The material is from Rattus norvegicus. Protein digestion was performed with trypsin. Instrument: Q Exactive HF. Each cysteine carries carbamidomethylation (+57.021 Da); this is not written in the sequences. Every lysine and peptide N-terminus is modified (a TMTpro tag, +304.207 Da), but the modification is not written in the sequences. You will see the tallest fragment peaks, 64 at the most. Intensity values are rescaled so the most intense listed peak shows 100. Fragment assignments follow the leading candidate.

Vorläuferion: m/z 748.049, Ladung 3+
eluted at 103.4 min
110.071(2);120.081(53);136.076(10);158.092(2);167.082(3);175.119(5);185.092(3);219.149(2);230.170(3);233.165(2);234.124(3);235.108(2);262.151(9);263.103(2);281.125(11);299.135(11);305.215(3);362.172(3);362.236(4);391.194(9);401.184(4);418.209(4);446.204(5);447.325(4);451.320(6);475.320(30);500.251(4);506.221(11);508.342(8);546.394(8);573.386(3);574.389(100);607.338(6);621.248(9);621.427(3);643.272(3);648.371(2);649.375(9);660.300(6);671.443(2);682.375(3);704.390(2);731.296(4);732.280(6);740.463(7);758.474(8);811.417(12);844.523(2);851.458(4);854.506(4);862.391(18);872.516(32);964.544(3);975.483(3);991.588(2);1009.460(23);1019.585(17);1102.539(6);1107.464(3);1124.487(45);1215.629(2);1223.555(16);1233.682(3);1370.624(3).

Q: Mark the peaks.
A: 120.08 is F immonium | 158.09 is y1-NH3 | 167.08 is int(PS-H2O) | 175.12 is y1 | 185.09 is int(PS) | 235.11 is int(DF-CO) | 262.15 is y2 | 263.10 is int(DF) | 281.13 is int(PSN-H2O) | 299.14 is int(PSN) | 305.22 is tag ion | 362.17 is int(FVD) | 362.24 is b1 | 391.19 is y3 | 446.20 is int(PSNF) | 447.33 is a2 | 475.32 is b2 | 506.22 is y4 | 546.39 is a3 | 574.39 is b3 | 621.25 is y5 | 660.30 is int(PSNFVD) | 671.44 is b4 | 731.30 is y6-H2O | 732.28 is y6-NH3 | 740.46 is b5-H2O | 758.47 is b5 | 844.52 is a6 | 854.51 is b6-H2O | 862.39 is y7 | 872.52 is b6 | 991.59 is a7 | 1009.46 is y8 | 1019.59 is b7 | 1107.46 is y9-NH3 | 1124.49 is y9 | 1223.56 is y10 | 1233.68 is b9 | 1370.62 is y11

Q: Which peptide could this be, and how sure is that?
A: GLVPSNFVDFIQDN(+0.98)ESR
ID confidence: 0.99

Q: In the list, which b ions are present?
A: b1, b2, b3, b4, b5, b6, b7 and b9.